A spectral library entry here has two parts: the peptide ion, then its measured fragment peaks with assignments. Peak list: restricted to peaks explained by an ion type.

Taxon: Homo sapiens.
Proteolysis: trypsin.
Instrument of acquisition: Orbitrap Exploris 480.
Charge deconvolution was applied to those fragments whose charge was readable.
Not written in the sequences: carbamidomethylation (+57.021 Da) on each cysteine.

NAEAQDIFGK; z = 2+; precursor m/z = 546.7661
> {1092.5343, 60} = prec
> {978.4924, 40} = y9
> {907.4510, 32} = y8
> {889.4435, 8} = y8-H2O
> {778.4085, 80} = y7
> {707.3740, 33} = y6
> {690.3450, 30} = y6-NH3
> {579.3137, 64} = y5
> {464.2870, 36} = y4
> {354.1907, 7} = y6²⁺
> {351.2024, 100} = y3
> {345.1847, 9} = y6-H2O²⁺
> {315.1310, 20} = b3
> {204.1343, 76} = y2
> {186.1234, 15} = y2-H2O
> {147.1127, 38} = y1
> {130.0862, 15} = y1-NH3
> {129.1023, 36} = y1-H2O
> {120.0807, 43} = imm F
Assignment confidence: 0.90